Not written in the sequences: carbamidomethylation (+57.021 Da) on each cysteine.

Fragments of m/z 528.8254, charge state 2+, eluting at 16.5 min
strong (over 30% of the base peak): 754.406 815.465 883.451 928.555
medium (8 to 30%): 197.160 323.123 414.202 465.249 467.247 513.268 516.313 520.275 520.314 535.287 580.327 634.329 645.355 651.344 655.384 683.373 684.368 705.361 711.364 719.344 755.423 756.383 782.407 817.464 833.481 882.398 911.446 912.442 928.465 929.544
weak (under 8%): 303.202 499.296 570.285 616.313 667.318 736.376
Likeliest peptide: KIGLENVGVK (confidence 0.99)
Calculated monoisotopic mass: 1055.6339 Da | Precursor error: +2.2 ppm | Precursor neutral mass: 1055.636 Da
Matched peaks: y8 (815.465), y9 (928.555), b6 (655.384), y5 (516.313), prec-NH3++ (520.314), y6 (645.355), internal-GLEN (414.202), y5-NH3 (499.296), y3 (303.202)

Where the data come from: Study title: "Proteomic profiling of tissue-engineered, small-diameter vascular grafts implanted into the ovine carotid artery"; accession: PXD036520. Material from Ovis aries was analysed. Peptides were produced with trypsin as the protease. Spectra from timsTOF Pro.